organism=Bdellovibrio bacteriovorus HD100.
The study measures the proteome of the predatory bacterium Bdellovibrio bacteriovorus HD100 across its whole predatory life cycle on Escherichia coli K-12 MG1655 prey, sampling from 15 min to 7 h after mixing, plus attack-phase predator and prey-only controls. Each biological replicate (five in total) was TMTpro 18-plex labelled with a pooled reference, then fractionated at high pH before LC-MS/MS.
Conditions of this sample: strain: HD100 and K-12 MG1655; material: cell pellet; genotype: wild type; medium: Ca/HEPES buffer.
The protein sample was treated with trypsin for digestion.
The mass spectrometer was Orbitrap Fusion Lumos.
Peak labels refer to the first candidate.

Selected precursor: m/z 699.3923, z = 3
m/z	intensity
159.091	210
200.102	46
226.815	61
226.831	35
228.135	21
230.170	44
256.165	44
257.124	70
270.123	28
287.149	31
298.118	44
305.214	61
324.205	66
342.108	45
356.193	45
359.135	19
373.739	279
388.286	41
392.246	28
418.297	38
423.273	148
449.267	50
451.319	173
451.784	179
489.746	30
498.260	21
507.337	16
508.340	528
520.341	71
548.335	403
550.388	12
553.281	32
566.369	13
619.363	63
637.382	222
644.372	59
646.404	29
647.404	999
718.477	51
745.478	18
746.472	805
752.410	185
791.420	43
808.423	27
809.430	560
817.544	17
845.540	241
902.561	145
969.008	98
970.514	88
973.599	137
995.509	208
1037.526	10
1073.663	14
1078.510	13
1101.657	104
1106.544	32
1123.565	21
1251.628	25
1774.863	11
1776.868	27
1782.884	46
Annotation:
ion	m/z
y1 +K[TMTpro]	451.319
y2 +G	508.340
y3 +E	637.382
y4 +D	752.410
y5 +G	809.430
y6 +W	995.509
y6(2+)	498.260
y7 +Q	1123.565
y9 +GA	1251.628
b1 +[TMTpro]-S	392.246
b2 +G	449.267
b3 +V	548.335
b4 +V	647.404
b5 +V	746.472
b6 +V	845.540
b7 +G	902.561
b8 +A	973.599
b9 +Q	1101.657
y5-H2O	791.420
y6-NH3(2+)	489.746
y7-NH3	1106.544
y7-H2O(2+)	553.281
a3	520.341
a5	718.477
a6	817.544
a9	1073.663
internal AQ	200.102
internal VGA	228.135
internal GVV	256.165
internal GAQ	257.124
internal VGAQ	356.193
internal WGD	359.135
W immonium	159.091
tag ion	305.214
Match: [TMTpro]-SGVVVVGAQWGDEGK[TMTpro] (prob. 0.99)
Formula: C81[13C]14H152N20[15N]4O28; Precursor error: -0.4 ppm; Cleavages seen: 14 of 14